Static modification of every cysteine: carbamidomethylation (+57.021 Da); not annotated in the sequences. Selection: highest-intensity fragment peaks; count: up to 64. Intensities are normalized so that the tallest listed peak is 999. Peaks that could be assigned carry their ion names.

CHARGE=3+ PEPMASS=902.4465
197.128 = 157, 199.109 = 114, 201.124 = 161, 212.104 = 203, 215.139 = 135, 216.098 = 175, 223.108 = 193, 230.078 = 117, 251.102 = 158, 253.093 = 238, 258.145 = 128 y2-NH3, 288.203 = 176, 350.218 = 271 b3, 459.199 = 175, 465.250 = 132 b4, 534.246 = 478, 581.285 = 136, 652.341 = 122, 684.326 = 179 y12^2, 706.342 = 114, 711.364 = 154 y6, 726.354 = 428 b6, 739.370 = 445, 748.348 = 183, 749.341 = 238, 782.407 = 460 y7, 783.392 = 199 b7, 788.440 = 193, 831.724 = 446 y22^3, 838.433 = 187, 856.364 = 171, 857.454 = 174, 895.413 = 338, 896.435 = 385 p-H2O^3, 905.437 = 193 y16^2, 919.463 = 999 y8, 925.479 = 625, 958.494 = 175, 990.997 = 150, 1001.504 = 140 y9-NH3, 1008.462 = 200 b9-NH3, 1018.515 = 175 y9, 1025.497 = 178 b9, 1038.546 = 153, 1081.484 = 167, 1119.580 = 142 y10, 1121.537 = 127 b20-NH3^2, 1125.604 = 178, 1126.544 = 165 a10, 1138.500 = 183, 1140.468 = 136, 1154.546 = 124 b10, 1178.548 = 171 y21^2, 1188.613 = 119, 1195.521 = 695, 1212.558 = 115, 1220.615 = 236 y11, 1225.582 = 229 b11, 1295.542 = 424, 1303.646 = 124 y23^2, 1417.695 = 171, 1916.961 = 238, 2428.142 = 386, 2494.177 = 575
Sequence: VIHDNFGIEEALM(+15.99)TTVHAYTATQK [near certain]
Theoretical neutral mass: 2704.3167 Da
Matched intensity: 39%
Bond coverage: 17 of 23
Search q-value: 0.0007
Source protein: Glyceraldehyde-3-phosphate dehydrogenase 2 (gapdh-2, Q5MJ86)
Position in protein: 163-186
Organism: Danio rerio
Measured neutral mass: 2704.318 Da

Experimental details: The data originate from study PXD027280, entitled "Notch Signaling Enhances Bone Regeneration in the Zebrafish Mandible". Source organism: Danio rerio. Recorded for this sample: material: regenerating mandible tissue. Enzyme: trypsin. The mass spectrometer was Q Exactive HF. Note that fragments of known charge are reported as if singly charged.